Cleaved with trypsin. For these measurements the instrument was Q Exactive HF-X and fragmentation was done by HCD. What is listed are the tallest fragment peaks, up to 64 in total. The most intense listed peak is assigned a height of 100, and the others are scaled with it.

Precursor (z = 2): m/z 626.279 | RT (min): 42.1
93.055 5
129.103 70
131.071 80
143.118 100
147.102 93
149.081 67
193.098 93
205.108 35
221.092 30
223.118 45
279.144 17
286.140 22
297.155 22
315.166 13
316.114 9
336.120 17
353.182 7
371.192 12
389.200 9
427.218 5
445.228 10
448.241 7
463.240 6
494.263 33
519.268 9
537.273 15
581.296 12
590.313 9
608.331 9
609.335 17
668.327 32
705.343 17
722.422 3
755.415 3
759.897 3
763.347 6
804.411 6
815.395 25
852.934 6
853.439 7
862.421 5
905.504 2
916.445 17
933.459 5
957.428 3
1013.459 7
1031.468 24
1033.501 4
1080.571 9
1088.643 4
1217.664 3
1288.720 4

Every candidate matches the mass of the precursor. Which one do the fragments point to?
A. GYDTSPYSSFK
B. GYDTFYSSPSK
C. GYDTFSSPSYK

C
Number of matched b and y ions: 5 for A, 6 for B and 8 for C.

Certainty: very strong
What each peak is: y4 at 494.263, y5 at 581.296, y6 at 668.327, y7 at 815.395, y8 at 916.445, y9 at 1031.468, b2 at 221.092, b3 at 336.120, y1-H2O at 129.103, y9-H2O at 1013.459, a2 at 193.098